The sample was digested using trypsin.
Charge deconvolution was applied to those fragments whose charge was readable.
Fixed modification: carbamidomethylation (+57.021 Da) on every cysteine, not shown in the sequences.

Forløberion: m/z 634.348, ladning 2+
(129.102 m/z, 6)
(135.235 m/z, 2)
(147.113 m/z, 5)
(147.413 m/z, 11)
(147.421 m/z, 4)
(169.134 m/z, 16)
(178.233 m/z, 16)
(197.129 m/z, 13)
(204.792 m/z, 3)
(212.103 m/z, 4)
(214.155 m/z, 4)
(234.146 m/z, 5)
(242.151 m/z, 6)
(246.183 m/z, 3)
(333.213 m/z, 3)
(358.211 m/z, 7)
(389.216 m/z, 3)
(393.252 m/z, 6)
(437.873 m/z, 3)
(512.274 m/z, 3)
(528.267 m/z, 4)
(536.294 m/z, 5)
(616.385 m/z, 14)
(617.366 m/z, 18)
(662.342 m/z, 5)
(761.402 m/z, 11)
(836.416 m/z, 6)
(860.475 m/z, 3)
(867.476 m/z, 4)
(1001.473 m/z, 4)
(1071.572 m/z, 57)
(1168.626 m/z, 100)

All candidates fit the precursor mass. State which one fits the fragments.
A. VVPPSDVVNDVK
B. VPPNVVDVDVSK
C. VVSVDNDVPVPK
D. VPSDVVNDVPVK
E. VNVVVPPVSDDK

VPPNVVDVDVSK, listed as B.

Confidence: confident
Annotation: 147.113 is y1; 234.146 is y2; 333.213 is y3; 662.342 is y6; 761.402 is y7; 860.475 is y8; 1071.572 is y10; 536.294 is y10^2; 1168.626 is y11; 197.129 is b2; 129.102 is y1-H2O; 169.134 is a2; 212.103 is internal PN